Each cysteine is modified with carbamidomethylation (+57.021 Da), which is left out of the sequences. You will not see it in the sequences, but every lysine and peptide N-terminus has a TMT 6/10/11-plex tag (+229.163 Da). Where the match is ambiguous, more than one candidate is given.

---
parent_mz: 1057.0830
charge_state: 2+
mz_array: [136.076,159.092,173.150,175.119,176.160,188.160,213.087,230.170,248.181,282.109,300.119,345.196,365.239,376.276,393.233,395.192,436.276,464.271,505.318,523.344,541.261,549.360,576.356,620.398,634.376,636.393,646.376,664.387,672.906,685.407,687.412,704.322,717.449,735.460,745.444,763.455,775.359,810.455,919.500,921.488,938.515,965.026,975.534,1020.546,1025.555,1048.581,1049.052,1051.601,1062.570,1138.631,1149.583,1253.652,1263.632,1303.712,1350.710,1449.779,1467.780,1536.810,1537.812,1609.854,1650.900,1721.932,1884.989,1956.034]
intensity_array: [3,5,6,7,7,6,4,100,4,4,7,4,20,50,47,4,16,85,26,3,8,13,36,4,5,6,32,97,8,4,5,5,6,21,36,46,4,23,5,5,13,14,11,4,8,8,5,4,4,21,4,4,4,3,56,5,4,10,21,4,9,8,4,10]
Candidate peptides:
1) YAISVPDSLQYAAEK (near certain, 99%)
Elemental formula: C91[13C]8H155N19[15N]2O29; Calculated monoisotopic mass: 2112.1509 Da; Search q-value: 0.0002; Precursor neutral mass: 2112.151 Da; Stretches of unproven order: Y11-A12
Assigned peaks: 376.276 [y1+] | 505.318 [y2+] | 576.356 [y3+] | 810.455 [y5+] | 938.515 [y6+] | 1051.601 [y7+] | 1138.631 [y8+] | 1253.652 [y9+] | 1350.710 [y10+] | 1449.779 [y11+] | 1536.810 [y12+] | 393.233 [b1+] | 464.271 [b2+] | 664.387 [b4+] | 763.455 [b5+] | 975.534 [b7+] | 1062.570 [b8+] | 1303.712 [b10+] | 1537.812 [b12+] | 921.488 [y6-NH3+] | 646.376 [b4-H2O+] | 745.444 [b5-H2O+] | 365.239 [a1+] | 436.276 [a2+] | 549.360 [a3+] | 636.393 [a4+] | 735.460 [a5+] | 213.087 [int(PD)] | 282.109 [int(PDS-H2O)] | 300.119 [int(PDS)] | 541.261 [int(PDSLQ)] | 704.322 [int(PDSLQY)] | 136.076 [immonium Y] | 230.170 [whole tag]

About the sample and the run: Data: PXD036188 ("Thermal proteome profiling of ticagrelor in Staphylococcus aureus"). The sample derives from Staphylococcus aureus. Sample details: tmt mix: ticagrelor doses and temperatures (2D thermal proteome profiling). Enzyme used for proteolysis: trypsin. Recorded on Q Exactive.